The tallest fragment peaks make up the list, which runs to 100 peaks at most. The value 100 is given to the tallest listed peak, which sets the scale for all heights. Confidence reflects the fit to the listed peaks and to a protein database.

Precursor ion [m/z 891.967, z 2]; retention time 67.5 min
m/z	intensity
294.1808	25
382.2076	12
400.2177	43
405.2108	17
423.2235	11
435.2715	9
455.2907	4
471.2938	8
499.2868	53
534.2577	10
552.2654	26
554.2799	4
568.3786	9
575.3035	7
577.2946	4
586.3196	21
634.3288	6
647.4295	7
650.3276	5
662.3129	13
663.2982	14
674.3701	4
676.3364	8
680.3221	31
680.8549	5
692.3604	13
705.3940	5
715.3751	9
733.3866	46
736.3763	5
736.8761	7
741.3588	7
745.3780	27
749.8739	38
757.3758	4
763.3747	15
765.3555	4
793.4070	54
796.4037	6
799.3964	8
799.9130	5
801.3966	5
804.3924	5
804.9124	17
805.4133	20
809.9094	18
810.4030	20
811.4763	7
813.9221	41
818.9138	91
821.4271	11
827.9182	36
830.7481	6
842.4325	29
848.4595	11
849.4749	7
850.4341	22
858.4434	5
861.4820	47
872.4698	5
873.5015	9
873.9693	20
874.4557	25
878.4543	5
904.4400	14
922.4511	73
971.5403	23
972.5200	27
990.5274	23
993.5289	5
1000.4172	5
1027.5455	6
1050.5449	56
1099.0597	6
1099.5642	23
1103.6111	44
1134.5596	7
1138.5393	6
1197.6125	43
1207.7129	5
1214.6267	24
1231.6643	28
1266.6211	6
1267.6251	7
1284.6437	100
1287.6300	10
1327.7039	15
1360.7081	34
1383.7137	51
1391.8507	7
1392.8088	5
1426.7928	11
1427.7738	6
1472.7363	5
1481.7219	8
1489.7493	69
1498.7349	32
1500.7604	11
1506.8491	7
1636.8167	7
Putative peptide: VGKDVSFKEIQEEFK (99%)
Molecular formula: C81H127N19O26 | Matched intensity: 75% | Cleavages seen: 14 of 14 | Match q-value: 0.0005 | Observed mass: 1781.919 Da | Residues the ladder does not order: none
What each peak is:
ion	m/z
y2	294.1808
b4-H2O	382.2076
b4	400.2177
y3-H2O	405.2108
y3	423.2235
a5	471.2938
b5	499.2868
y4-H2O	534.2577
y4	552.2654
b6	586.3196
y5-H2O	662.3129
y5-NH3	663.2982
y5	680.3221
b12++	680.8549
y11++	692.3604
a7	705.3940
b7-H2O	715.3751
b7	733.3866
b13-H2O++	736.3763
b13-H2O++ isotope	736.8761
y12-NH3++	741.3588
b13++	745.3780
y12++	749.8739
y6	793.4070
y13-H2O++	804.9124
y13-NH3++	805.4133
b14-H2O++	809.9094
b14-NH3++	810.4030
y13++	813.9221
b14++	818.9138
y14++	842.4325
b8	861.4820
y7-H2O	904.4400
y7	922.4511
b9-H2O	972.5200
b9	990.5274
y8	1050.5449
b10	1103.6111
y9	1197.6125
b11	1231.6643
y10-NH3	1267.6251
y10	1284.6437
b12	1360.7081
y11	1383.7137
b13-NH3	1472.7363
y12-NH3	1481.7219
b13	1489.7493
y12	1498.7349
b14	1636.8167

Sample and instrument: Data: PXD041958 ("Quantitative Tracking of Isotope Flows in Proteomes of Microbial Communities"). The sample: organism: acid mine drainage microbial community; material: biofilm; time: time point 0; setting: laboratory bioreactor, 40 °C, aerobic. Proteolysis: trypsin. Which instrument and fragmentation? LTQ Orbitrap Velos and CID.